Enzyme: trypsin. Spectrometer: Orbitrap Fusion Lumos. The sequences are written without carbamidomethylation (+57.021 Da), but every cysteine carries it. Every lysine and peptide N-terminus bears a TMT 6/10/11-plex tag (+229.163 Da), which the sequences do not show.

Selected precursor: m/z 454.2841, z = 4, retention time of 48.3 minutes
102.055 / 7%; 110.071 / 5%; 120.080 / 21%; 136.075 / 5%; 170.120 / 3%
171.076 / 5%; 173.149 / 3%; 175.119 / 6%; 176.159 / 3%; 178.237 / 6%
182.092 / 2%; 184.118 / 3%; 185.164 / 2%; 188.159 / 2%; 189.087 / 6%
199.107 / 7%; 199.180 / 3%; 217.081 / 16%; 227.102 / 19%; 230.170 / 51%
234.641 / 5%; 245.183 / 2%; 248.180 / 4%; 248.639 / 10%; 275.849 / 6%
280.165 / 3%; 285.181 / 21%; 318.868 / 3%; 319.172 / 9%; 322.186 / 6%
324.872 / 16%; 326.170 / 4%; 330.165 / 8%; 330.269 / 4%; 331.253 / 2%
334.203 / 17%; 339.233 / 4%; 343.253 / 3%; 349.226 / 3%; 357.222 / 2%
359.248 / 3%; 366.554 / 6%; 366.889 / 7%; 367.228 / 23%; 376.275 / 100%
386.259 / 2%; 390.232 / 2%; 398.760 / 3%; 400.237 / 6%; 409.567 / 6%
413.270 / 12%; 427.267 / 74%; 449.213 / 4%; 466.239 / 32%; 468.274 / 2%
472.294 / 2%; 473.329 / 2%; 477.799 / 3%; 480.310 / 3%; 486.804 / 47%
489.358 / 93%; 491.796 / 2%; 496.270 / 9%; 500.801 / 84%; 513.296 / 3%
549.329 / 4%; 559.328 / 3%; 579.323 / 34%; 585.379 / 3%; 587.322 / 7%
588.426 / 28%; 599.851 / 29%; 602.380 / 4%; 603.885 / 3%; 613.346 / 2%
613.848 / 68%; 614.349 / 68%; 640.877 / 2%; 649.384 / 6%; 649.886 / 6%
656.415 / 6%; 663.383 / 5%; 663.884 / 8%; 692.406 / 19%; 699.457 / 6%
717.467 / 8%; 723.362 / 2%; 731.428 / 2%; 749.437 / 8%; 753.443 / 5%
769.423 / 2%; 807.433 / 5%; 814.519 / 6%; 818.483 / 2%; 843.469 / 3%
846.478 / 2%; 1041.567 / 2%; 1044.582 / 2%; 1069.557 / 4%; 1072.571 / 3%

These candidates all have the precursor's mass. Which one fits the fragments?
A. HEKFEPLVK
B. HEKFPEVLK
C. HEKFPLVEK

Answer: B

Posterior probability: 0.99
Peaks accounted for: 102.055 -> immonium E | 110.071 -> immonium H | 120.080 -> immonium F | 184.118 -> b(1)++ | 199.107 -> internal PE-CO | 227.102 -> internal PE | 230.170 -> cleaved tag | 245.183 -> y(2)++ | 248.639 -> b(2)++ | 285.181 -> b(3)+++ | 326.170 -> internal PEV | 334.203 -> b(4)+++ | 339.233 -> a(1) | 359.248 -> y(1)-NH3 | 366.554 -> b(5)+++ | 366.889 -> b(5)+++ isotope | 367.228 -> b(1) | 376.275 -> y(1) | 398.760 -> y(5)-H2O++ | 409.567 -> b(6)+++ | 427.267 -> b(3)++ | 468.274 -> a(2) | 472.294 -> y(6)-H2O++ | 489.358 -> y(2) | 491.796 -> b(4)-H2O++ | 496.270 -> b(2) | 500.801 -> b(4)++ | 549.329 -> b(5)++ | 588.426 -> y(3) | 602.380 -> internal KFP | 613.848 -> b(6)++ | 614.349 -> b(6)++ isotope | 663.383 -> b(7)++ | 699.457 -> y(4)-H2O | 717.467 -> y(4) | 731.428 -> internal EKFP | 814.519 -> y(5)